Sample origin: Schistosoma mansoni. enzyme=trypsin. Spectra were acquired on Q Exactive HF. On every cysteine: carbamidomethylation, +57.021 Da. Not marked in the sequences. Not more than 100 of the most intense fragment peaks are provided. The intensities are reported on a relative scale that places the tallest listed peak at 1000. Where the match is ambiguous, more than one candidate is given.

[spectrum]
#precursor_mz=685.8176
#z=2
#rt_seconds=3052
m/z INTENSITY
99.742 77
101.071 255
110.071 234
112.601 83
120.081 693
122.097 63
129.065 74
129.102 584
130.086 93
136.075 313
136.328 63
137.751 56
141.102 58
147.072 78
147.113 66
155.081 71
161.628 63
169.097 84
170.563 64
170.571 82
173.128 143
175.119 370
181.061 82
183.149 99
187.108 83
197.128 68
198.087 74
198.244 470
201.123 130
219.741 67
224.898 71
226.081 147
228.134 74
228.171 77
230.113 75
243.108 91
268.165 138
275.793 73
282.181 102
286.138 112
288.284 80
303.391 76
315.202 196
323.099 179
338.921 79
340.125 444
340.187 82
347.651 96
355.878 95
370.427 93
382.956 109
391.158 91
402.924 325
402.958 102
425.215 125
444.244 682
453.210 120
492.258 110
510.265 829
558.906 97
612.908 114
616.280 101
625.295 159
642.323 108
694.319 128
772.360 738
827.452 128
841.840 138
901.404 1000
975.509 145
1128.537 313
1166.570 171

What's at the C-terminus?
Arginine (R)

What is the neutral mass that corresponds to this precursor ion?
Neutral mass: 1369.621 Da; formula: (m/z − 1.00728) × 2.

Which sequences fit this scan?
1. QNNLEFDSFTR 99%

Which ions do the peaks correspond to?
101.071 [a1], 120.081 [imm(F)], 175.119 [y1], 226.081 [b2-NH3], 228.134 [int. NL], 243.108 [b2], 340.125 [b3-NH3], 453.210 [b4-NH3], 492.258 [y4-H2O], 510.265 [y4], 625.295 [y5], 772.360 [y6], 901.404 [y7], 1128.537 [y9]

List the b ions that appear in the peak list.
b2.

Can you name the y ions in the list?
y1, y4, y5, y6, y7 and y9.